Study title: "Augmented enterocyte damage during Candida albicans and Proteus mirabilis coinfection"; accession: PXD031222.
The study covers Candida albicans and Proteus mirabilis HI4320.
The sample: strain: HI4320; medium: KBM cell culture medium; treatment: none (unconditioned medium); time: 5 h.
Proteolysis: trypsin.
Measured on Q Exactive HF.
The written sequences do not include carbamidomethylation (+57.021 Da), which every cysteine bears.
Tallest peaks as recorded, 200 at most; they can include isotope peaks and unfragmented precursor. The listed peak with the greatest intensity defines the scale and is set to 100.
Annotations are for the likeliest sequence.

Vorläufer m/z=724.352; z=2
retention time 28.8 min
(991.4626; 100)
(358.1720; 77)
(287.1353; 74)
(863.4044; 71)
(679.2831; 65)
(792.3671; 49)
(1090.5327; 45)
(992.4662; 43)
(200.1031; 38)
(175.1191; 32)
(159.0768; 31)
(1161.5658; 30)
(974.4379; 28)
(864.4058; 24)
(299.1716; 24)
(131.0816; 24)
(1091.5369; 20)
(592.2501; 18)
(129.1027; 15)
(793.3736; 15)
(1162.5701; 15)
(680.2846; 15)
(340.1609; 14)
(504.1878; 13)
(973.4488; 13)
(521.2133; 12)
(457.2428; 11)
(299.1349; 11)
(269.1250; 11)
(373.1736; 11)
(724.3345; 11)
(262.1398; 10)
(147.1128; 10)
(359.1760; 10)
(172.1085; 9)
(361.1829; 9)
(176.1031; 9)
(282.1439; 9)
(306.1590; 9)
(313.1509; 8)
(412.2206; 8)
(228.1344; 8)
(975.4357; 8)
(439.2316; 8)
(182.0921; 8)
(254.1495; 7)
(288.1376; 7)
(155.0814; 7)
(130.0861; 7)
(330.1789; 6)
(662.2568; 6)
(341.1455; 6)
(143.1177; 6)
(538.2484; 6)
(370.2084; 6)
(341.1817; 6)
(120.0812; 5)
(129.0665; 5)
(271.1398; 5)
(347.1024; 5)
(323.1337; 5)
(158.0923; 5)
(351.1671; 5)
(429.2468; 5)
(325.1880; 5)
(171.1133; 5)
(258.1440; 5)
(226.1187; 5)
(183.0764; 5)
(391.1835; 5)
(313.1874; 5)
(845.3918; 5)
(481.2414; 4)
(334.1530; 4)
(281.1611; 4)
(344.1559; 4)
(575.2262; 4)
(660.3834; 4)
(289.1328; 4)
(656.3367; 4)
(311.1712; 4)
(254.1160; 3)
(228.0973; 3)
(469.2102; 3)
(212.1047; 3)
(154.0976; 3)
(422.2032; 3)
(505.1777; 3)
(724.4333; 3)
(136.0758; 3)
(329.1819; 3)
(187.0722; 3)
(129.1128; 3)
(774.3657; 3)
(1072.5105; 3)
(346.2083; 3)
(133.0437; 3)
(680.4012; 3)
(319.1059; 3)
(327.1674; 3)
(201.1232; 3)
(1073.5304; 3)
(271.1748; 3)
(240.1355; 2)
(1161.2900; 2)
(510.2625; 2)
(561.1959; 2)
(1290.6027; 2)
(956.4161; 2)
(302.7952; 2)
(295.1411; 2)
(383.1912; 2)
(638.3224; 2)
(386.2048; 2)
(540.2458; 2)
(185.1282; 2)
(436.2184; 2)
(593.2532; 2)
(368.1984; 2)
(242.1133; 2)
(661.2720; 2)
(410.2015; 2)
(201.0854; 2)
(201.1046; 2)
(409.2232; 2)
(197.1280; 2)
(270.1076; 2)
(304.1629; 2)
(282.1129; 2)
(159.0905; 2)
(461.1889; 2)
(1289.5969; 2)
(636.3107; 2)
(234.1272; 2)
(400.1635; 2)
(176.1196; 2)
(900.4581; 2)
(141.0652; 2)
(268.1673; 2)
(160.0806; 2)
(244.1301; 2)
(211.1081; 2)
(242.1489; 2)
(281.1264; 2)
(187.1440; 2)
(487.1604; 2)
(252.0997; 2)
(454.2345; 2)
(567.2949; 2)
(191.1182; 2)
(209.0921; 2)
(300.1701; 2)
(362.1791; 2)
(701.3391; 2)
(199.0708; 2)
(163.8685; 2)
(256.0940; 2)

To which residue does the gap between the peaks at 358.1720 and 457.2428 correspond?
The gap is 99.0708, which matches valine (V), residue mass 99.0684.

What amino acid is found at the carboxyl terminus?
R = arginine.

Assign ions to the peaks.
175.1191 -> y1 | 304.1629 -> y2 | 361.1829 -> y3 | 521.2133 -> y4 | 592.2501 -> y5 | 679.2831 -> y6 | 792.3671 -> y7 | 863.4044 -> y8 | 991.4626 -> y9 | 1090.5327 -> y10 | 1161.5658 -> y11 | 159.0768 -> b2 | 287.1353 -> b3 | 358.1720 -> b4 | 457.2428 -> b5 | 656.3367 -> b7 | 158.0923 -> y1-NH3 | 344.1559 -> y3-NH3 | 504.1878 -> y4-NH3 | 575.2262 -> y5-NH3 | 661.2720 -> y6-H2O | 662.2568 -> y6-NH3 | 845.3918 -> y8-H2O | 973.4488 -> y9-H2O | 974.4379 -> y9-NH3 | 636.3107 -> y12-H2O 2+ | 141.0652 -> b2-H2O | 269.1250 -> b3-H2O | 270.1076 -> b3-NH3 | 340.1609 -> b4-H2O | 341.1455 -> b4-NH3 | 439.2316 -> b5-H2O | 638.3224 -> b7-H2O | 131.0816 -> a2 | 330.1789 -> a4 | 429.2468 -> a5 | 143.1177 -> int(AV-CO) | 171.1133 -> int(AV) | 172.1085 -> int(AQ-CO) | 185.1282 -> int(AI) | 187.0722 -> int(GE) | 200.1031 -> int(AQ) | 201.1232 -> int(IS) | 228.1344 -> int(VQ) | 271.1398 -> int(AQA) | 299.1716 -> int(QAV) | 313.1874 -> int(QAI) | 319.1059 -> int(SAC) | 347.1024 -> int(CGE) | 370.2084 -> int(AQAV) | 129.1128 -> R immonium | 133.0437 -> C(cam) immonium | 160.0806 -> b2 isotope | 201.1046 -> int(AQ) isotope | 288.1376 -> b3 isotope | 359.1760 -> b4 isotope | 593.2532 -> y5 isotope | 680.2846 -> y6 isotope | 793.3736 -> y7 isotope | 864.4058 -> y8 isotope | 975.4357 -> y9-NH3 isotope | 992.4662 -> y9 isotope | 1091.5369 -> y10 isotope | 1162.5701 -> y11 isotope

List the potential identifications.
SAQAVQAISACGER
Probability: 99%